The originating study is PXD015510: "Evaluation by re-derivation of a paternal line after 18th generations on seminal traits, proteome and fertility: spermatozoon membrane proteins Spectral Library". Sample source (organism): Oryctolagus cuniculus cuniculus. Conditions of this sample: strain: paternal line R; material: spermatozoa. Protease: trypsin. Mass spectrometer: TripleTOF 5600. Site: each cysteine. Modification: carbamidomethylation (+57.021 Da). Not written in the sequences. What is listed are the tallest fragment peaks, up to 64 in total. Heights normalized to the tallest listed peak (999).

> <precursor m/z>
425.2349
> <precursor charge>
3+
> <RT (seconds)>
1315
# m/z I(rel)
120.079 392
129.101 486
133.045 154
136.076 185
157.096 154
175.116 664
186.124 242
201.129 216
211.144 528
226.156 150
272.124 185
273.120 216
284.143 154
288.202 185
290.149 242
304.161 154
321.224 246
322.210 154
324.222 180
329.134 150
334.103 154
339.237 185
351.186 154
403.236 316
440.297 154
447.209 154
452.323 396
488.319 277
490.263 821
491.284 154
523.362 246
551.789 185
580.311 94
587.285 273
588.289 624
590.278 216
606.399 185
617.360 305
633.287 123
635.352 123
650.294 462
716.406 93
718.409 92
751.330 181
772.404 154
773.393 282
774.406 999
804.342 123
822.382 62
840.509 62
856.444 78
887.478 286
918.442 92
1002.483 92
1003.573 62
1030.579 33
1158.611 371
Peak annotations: 175.116 is y1 | 290.149 is y2 | 403.236 is y3 | 490.263 is y4 | 650.294 is y5 | 751.330 is y6 | 822.382 is y7 | 226.156 is b2 | 339.237 is b3 | 452.323 is b4 | 523.362 is b5 | 273.120 is y2-NH3 | 918.442 is y8-NH3 | 321.224 is b3-H2O | 322.210 is b3-NH3 | 606.399 is b6-H2O | 133.045 is C(cam) immonium
Top candidate: KPLIATCSLDR
Estimated confidence: confident, 99%
Modified residues: only the fixed ones | Calculated mass: 1272.6860 Da | Bond coverage: 9 of 10 | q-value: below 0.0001 | Protein match: Cilia- and flagella-associated protein 57 (CFAP57, G1SN80) | Order taken from the database: K1-P2